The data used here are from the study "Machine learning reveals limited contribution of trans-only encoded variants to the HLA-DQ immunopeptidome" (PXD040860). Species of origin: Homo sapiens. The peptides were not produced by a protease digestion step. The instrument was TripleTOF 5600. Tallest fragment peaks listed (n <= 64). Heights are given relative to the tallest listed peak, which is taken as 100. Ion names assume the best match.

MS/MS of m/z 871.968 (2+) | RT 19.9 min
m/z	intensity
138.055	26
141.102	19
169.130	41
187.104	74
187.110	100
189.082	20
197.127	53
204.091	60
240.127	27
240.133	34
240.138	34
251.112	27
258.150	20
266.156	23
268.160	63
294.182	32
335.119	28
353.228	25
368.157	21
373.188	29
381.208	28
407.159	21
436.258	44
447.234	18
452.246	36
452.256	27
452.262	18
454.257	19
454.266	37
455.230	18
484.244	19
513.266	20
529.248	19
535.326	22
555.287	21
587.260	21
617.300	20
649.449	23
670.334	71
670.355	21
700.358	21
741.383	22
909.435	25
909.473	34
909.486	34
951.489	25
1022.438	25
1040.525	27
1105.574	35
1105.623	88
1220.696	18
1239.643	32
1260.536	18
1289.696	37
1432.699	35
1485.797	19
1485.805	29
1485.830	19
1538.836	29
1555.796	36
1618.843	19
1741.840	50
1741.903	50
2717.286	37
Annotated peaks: 187.110: y2 | 240.133: y3-H2O | 258.150: y3 | 454.266: y5 | 455.230: b9^2+ | 670.334: b6 | 909.473: b9 | 1105.574: b11 | 1289.696: b13 | 1485.797: b15 | 1538.836: b16-H2O
Ranking:
* SEEKPVPAAPVPSPVAPA (fairly confident)
Intensity explained: 21%
Backbone bonds with an ion: 6 of 17
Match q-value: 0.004
Species: Homo sapiens
Precursor neutral mass: 1741.921 Da
Order not fixed by the main ion series: S1-V6, P7-A9, P10-V11, P12-S13, P14-V15, P17-A18